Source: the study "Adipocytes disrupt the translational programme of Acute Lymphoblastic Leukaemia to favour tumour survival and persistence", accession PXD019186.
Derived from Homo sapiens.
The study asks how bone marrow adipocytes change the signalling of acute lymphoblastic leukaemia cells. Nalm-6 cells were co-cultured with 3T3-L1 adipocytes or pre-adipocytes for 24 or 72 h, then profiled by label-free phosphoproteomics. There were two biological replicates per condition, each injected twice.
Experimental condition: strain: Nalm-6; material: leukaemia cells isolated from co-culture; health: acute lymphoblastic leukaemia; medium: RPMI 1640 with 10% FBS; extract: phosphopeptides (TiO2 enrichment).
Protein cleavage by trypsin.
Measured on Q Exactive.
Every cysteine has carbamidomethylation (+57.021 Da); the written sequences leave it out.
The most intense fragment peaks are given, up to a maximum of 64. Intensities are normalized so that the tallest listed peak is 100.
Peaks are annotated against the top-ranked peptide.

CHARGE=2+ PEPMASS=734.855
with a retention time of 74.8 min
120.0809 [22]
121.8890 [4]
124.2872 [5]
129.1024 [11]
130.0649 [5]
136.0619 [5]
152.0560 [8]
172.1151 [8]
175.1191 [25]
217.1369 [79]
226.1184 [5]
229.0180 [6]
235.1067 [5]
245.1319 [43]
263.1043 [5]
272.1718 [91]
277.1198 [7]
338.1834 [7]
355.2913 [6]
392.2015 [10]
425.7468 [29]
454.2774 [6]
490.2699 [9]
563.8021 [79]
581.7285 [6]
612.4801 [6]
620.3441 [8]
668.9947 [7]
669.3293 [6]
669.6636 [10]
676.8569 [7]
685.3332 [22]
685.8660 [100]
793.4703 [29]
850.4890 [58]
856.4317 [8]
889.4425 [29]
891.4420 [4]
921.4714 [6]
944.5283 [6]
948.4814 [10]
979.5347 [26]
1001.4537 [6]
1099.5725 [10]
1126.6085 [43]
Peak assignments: y1 +R = 175.1191, y2 +P = 272.1718, y7 = 891.4420, y8 +G = 948.4814, y11++ +IFE = 669.3293, b2 +MI = 245.1319, b3 +F = 392.2015, y4-H3PO4 = 454.2774, y7-H3PO4 = 793.4703, y8-H3PO4 = 850.4890, y8-H3PO4++ = 425.7468, y9-H3PO4 = 979.5347, y9-H3PO4++ = 490.2699, y10-H3PO4 = 1126.6085, y10-H3PO4++ = 563.8021, y11-H3PO4++ = 620.3441, b10-H3PO4 = 1099.5725, a2 = 217.1369, p-H3PO4++ = 685.8660, internal FE = 277.1198, imm(F) = 120.0809
Proposed peptide: MIFEGPNKLS[Phospho]PR
How sure: 0.99
Formula: C62H102N17O20PS
Calculated mass: 1467.6945 Da
Protein match: Pre-mRNA cleavage complex 2 protein Pcf11 (PCF11, O94913)
Observed mass: 1467.695 Da